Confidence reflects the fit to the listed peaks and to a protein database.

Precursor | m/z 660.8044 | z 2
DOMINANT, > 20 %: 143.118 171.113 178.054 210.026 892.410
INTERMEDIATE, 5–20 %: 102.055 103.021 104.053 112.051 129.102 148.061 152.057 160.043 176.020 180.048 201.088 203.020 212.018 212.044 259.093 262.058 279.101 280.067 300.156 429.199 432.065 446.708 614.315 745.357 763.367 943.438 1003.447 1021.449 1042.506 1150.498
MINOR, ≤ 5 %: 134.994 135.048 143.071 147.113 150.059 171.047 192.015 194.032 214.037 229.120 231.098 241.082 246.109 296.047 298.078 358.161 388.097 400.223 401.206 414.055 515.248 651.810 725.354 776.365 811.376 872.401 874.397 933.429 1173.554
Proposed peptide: EAVEEPSSKDVM
Reliability: moderate
Assignments:
| m/z | ion |
|---|---|
| 150.06 | y1 +M |
| 763.37 | y7 |
| 892.41 | y8 +E |
| 446.71 | y8^2+ |
| 1021.45 | y9 +E |
| 201.09 | b2 +EA |
| 300.16 | b3 +V |
| 429.20 | b4 +E |
| 745.36 | y7-H2O |
| 874.40 | y8-H2O |
| 1003.45 | y9-H2O |
| 1173.55 | y11-H2O |
| 102.06 | a1 |
| 401.21 | a4 |
| 358.16 | int. VEE |
| 515.25 | int. PSSKD |
| 614.32 | int. PSSKDV |
| 104.05 | imm M |

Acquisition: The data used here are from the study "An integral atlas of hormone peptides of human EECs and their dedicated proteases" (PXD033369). The sample analysed here came from Homo sapiens. Sample conditions: genotype: wild type. Enzyme used for proteolysis: trypsin. These spectra were measured on Orbitrap Exploris 480.